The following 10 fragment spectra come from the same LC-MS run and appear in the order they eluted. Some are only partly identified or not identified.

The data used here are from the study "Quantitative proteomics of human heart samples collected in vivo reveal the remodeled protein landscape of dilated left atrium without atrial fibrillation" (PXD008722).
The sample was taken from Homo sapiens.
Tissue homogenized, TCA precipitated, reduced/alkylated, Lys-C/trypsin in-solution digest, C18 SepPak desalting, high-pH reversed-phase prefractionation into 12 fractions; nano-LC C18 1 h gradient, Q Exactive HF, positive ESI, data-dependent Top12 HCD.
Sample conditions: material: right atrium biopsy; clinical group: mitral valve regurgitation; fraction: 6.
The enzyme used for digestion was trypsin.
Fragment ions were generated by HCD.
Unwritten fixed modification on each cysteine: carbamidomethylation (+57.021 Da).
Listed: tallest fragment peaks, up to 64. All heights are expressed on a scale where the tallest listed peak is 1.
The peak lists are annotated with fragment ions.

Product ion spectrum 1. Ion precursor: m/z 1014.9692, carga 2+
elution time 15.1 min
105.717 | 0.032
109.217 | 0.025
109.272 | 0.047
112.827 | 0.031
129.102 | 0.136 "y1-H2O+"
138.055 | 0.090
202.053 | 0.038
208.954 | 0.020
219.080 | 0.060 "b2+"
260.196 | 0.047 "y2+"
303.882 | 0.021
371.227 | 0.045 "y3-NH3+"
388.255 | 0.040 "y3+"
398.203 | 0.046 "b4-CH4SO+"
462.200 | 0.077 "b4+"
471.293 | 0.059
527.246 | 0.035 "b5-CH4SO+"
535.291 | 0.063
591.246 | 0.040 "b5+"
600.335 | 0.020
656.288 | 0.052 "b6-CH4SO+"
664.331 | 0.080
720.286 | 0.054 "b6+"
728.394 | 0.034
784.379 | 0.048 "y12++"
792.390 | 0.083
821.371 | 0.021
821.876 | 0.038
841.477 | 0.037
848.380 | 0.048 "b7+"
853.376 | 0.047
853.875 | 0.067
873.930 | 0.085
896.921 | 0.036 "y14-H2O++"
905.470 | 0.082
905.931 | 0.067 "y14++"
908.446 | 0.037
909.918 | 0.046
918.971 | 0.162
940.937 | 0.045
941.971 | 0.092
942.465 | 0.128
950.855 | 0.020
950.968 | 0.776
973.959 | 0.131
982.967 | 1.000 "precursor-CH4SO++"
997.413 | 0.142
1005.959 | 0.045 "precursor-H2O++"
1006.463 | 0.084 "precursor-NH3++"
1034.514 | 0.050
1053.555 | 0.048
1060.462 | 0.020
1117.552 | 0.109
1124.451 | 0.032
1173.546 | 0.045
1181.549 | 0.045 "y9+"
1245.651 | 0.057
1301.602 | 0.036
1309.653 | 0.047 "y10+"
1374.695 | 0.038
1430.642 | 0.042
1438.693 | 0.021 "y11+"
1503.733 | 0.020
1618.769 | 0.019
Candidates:
1) AM[Oxidation]KDEEKM[Dioxidation]ELQEMQLK - 15%
2) AM[Oxidation]KDEEKM[Dioxidation]EIQEMQLK - 15%
3) AM[Oxidation]KDEEKMELQEM[Dioxidation]QLK - 10%

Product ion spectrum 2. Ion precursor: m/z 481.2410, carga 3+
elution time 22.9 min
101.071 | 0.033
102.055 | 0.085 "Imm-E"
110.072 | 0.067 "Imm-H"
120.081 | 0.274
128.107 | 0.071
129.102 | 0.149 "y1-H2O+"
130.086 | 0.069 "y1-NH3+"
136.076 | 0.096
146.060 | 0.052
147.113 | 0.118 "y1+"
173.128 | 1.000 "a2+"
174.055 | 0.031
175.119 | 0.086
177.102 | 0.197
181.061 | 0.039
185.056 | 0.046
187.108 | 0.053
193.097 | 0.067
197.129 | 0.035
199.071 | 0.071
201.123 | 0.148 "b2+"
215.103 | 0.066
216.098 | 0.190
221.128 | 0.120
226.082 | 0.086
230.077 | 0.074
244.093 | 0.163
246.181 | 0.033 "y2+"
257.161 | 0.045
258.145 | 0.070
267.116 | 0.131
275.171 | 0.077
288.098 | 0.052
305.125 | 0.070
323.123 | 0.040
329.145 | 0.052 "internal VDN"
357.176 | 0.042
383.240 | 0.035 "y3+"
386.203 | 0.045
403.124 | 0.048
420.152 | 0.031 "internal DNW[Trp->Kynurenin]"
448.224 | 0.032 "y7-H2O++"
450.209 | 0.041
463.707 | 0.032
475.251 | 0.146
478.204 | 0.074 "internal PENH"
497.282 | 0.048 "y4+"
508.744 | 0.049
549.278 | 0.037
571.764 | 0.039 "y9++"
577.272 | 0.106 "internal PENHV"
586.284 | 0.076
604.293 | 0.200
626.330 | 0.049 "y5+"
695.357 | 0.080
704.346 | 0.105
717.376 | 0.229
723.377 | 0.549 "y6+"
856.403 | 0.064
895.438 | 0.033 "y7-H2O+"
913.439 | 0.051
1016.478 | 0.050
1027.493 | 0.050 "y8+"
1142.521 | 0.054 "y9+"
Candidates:
1) SIVDNW[Trp->Kynurenin]PENHVK - 90%
Modifications: oxidation to kynurenine on W6
Share of listed intensity explained: 44%
Stretches of unproven order: S1-I2, N5-W6

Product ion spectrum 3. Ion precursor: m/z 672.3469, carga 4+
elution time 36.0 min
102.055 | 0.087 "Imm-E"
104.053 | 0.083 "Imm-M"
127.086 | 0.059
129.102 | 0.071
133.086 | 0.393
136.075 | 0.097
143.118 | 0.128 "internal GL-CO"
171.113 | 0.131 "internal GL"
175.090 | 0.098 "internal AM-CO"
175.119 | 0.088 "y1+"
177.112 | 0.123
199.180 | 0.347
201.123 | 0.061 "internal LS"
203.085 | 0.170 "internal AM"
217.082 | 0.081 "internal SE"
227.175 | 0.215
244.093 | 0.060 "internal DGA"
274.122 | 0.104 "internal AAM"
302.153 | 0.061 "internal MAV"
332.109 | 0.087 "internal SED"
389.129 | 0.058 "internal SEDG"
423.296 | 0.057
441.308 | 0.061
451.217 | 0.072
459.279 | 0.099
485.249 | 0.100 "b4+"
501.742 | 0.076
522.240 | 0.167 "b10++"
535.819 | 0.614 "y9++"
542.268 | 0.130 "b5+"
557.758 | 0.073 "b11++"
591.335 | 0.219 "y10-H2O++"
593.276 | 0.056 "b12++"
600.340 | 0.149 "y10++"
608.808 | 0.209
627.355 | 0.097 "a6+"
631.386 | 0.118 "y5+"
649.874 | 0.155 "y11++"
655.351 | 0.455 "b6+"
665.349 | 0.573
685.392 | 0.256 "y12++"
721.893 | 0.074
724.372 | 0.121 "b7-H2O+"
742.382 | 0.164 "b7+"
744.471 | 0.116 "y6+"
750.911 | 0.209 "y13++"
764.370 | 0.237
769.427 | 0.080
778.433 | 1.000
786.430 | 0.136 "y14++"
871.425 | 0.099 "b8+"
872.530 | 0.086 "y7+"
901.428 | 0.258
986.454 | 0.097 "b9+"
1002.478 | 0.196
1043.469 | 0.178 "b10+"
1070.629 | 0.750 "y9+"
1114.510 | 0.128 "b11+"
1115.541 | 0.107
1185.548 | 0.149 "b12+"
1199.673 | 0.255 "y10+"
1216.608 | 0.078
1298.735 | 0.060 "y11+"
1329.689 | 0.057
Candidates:
1) RQAEGLSEDGAAMAVEPTQIQLSKR isolated at M+1 - 99%
Modifications: none
Share of listed intensity explained: 59%
Stretches of unproven order: R1-E4, P17-T18, Q21-K24

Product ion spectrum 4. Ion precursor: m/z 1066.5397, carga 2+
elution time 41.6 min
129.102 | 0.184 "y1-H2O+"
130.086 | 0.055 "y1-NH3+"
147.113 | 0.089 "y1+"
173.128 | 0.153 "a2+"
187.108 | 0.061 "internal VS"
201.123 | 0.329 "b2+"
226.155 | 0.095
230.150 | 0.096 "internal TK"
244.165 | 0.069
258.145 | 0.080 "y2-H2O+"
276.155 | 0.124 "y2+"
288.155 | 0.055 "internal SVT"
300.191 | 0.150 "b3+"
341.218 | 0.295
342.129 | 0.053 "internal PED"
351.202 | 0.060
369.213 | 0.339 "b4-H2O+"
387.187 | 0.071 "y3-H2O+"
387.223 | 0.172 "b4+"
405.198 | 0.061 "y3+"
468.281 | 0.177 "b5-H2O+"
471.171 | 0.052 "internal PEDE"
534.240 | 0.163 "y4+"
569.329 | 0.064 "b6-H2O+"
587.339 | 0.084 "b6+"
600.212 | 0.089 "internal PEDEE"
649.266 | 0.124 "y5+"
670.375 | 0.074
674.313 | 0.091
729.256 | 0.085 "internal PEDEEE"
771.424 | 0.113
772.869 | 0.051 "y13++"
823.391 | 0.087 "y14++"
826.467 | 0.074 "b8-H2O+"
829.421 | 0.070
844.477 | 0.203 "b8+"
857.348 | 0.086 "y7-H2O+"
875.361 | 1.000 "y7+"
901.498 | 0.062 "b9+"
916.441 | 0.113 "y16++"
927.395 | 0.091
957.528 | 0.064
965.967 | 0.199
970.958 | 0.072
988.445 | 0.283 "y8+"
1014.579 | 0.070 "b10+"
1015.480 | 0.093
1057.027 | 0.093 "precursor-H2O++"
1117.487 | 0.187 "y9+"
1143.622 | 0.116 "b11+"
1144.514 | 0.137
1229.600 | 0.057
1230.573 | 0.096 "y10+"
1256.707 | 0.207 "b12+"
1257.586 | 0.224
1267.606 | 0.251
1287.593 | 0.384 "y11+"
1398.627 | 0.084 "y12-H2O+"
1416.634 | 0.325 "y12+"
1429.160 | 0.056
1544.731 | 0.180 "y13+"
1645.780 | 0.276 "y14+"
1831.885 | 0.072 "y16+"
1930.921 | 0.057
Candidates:
1) SLVSVTKEGLELPEDEEEK isolated at M+1 - 99%
Modifications: none
Share of listed intensity explained: 76%
Stretches of unproven order: S1-L2, P13-E14

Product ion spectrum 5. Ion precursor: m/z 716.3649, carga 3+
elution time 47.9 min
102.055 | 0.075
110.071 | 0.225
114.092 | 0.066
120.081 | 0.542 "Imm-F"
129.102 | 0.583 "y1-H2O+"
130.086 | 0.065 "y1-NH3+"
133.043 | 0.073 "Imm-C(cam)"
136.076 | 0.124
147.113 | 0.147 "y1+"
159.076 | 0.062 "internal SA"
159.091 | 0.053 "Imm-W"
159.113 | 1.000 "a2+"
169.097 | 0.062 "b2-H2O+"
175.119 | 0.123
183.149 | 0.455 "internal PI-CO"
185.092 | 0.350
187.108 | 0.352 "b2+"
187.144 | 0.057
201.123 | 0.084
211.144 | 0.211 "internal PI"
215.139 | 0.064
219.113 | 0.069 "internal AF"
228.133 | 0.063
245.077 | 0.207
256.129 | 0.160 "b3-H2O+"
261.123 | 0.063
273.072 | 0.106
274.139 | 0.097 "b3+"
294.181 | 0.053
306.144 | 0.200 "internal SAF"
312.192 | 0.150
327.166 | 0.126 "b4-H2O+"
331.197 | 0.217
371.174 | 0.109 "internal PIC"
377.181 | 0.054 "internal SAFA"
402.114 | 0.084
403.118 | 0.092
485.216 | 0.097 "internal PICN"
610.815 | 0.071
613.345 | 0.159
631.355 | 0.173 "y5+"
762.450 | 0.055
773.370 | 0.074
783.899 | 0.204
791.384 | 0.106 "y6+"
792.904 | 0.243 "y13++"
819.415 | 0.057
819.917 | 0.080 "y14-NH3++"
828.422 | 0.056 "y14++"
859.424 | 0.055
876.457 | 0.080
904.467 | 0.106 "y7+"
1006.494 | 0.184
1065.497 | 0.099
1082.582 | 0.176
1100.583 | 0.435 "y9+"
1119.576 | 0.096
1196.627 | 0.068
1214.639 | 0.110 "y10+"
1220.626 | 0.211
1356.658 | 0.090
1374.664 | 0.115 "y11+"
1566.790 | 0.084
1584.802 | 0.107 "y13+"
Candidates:
1) SVSAFAPICNPVLCPW[Oxidation]GKK - 70%
2) SVSAFAPICNPVLCP[Oxidation]WGKK - 5%
These differ only in where the modification sits.

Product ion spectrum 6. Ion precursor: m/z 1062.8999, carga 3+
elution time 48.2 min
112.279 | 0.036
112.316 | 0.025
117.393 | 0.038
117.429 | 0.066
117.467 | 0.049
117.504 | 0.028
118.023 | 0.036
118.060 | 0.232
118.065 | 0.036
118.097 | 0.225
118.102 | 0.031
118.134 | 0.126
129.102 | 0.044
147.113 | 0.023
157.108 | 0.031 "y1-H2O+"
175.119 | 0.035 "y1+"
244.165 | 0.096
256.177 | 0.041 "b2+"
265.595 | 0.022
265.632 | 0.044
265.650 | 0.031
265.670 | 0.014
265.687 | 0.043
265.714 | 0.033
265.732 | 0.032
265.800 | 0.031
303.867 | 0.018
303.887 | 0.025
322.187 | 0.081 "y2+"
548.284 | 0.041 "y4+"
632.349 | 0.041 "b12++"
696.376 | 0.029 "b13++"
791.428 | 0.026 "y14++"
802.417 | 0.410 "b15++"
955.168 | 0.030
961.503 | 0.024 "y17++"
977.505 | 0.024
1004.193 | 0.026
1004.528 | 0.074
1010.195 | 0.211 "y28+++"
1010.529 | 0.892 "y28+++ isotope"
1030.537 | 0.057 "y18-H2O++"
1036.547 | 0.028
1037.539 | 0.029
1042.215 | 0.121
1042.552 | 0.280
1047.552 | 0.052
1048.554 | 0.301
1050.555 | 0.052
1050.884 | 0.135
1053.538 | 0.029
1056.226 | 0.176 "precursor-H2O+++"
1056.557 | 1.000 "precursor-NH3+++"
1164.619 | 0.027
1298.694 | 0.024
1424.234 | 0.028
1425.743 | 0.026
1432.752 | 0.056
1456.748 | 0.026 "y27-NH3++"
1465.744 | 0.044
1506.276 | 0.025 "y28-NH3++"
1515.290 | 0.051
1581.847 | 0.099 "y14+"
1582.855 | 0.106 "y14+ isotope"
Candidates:
1) RVPGSPTNLANRQPDFISFGLVGGRPEFR isolated at M+2 - 90%
Modifications: none
Share of listed intensity explained: 54%
Stretches of unproven order: P3-R12, P14-D15, F16-R25, P26-E27

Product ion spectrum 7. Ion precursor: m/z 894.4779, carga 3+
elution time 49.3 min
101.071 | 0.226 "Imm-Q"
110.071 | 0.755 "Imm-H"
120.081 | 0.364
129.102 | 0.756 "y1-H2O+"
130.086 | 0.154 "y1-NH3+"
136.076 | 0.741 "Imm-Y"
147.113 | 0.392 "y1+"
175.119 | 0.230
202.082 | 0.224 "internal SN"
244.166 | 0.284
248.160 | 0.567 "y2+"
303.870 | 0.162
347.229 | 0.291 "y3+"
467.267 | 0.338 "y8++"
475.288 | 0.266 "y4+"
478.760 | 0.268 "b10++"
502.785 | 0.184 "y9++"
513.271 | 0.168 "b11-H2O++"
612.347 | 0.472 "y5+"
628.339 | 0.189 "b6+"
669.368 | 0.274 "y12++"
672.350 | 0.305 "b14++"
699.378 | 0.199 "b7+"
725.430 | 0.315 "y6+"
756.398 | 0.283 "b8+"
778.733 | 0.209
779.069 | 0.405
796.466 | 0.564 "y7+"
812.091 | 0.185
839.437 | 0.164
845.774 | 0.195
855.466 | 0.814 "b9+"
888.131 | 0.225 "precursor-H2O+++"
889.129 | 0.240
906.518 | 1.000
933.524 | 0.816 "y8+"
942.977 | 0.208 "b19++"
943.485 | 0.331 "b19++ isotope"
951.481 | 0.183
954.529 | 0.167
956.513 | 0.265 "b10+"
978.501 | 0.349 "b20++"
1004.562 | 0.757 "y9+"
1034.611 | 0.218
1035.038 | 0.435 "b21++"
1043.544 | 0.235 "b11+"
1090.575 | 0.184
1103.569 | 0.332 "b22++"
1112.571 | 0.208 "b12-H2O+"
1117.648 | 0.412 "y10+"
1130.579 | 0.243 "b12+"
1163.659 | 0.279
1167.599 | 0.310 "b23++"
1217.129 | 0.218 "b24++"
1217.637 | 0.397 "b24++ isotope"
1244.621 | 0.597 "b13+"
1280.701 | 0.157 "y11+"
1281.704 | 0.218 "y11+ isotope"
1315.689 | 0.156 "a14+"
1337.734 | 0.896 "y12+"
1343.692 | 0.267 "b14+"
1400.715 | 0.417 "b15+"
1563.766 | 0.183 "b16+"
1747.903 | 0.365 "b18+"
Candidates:
1) DGRISVAGVTSSNVGYLAHAIHQVTK isolated at M+1 - 99%
Modifications: none
Share of listed intensity explained: 80%
Stretches of unproven order: D1-V6

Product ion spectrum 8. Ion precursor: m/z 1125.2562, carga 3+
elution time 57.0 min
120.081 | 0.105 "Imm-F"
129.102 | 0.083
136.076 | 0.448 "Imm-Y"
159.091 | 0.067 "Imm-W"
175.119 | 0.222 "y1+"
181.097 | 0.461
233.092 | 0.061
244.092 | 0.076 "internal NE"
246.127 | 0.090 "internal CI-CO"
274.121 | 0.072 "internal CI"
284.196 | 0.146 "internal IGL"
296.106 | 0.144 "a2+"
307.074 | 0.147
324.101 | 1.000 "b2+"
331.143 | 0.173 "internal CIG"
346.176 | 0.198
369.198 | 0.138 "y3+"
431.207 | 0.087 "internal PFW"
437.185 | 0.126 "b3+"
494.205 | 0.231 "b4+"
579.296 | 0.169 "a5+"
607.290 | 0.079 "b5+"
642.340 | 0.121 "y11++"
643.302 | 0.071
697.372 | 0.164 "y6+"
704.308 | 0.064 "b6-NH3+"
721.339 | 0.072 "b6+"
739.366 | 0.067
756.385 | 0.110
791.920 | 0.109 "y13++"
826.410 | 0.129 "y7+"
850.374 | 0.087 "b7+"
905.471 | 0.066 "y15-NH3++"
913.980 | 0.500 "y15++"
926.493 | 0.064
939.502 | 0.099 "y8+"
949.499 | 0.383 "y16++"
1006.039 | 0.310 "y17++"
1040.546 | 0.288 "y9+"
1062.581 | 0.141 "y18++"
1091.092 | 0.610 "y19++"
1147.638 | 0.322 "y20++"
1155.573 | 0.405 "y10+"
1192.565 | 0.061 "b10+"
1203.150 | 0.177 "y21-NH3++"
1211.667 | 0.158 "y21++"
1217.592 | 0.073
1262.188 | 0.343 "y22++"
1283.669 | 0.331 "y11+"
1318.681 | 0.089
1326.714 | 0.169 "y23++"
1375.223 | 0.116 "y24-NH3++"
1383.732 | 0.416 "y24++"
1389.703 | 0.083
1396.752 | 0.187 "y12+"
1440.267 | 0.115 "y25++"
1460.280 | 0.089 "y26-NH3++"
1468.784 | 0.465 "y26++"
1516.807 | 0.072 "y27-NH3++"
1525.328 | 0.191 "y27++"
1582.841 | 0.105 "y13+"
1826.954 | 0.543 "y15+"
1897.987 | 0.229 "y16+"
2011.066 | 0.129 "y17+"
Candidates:
1) YCIGLNETQLGIIAPFWLKDTLENTIGHR isolated at M+1 - 99%
Modifications: only the fixed ones
Share of listed intensity explained: 88%
Stretches of unproven order: Y1-C2, P15-F16, N24-I26, G27-H28

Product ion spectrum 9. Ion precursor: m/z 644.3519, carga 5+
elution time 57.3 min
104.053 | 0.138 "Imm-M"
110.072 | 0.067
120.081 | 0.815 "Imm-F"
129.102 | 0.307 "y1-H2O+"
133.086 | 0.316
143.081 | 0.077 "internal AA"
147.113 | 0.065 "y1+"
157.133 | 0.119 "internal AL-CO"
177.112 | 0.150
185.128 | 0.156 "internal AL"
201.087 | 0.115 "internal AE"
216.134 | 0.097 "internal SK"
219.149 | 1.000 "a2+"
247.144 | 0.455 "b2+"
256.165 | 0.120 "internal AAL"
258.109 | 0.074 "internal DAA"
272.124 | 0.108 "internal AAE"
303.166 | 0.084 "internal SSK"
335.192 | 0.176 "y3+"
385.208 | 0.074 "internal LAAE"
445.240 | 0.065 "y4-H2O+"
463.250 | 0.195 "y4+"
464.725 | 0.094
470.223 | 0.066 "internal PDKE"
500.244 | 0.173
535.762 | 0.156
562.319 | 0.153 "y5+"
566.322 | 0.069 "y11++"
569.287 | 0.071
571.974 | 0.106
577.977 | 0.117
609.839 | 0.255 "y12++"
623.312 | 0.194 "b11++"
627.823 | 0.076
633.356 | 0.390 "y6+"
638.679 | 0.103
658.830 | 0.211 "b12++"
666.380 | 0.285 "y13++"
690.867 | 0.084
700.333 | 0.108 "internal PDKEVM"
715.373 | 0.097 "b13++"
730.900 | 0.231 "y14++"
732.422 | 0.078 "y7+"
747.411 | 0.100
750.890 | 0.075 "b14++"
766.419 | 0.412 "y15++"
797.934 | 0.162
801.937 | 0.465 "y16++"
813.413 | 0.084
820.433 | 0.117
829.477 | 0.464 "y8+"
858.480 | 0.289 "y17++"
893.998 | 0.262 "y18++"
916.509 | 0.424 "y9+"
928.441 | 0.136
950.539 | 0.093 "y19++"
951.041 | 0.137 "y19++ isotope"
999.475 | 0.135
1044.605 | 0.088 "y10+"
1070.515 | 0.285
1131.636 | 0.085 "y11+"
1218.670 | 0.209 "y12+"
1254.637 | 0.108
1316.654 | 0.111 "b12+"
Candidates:
1) VFPDKEVMLDAALALAAEISSKSPVAVQSTK isolated at M+2 - 99%
Modifications: none
Share of listed intensity explained: 78%
Stretches of unproven order: V1-F2, P3-A11, S29-T30

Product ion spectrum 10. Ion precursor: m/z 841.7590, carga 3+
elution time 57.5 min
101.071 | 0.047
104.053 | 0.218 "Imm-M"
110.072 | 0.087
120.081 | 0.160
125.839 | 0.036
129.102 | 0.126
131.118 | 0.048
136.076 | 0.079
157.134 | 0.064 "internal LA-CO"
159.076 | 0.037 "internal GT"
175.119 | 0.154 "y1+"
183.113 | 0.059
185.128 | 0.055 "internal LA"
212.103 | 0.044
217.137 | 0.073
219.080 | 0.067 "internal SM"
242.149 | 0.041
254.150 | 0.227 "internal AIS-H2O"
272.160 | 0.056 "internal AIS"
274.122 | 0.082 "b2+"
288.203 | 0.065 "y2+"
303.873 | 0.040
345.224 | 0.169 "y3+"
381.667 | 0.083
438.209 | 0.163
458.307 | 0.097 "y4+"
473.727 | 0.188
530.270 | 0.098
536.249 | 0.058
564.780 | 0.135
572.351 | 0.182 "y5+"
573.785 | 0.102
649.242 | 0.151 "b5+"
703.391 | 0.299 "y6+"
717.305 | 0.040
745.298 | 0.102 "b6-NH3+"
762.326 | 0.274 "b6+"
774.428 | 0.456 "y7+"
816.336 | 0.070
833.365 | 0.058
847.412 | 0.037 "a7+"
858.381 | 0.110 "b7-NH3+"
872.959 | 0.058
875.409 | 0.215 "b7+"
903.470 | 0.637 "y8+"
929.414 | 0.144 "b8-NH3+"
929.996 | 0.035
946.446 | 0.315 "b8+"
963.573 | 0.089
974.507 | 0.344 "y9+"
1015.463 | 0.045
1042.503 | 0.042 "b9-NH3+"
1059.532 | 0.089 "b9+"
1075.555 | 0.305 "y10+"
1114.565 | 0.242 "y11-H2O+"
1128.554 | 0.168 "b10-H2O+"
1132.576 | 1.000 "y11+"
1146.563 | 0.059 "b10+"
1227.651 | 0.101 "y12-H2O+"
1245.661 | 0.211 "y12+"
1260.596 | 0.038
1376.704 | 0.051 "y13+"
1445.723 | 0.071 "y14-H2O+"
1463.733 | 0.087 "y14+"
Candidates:
1) ICNNM[Oxidation]LLAISMIGTAEAMNLGIR isolated at M+1 - 99%
Modifications: oxidation on M5
Share of listed intensity explained: 77%
Stretches of unproven order: I1-C2, N3-M5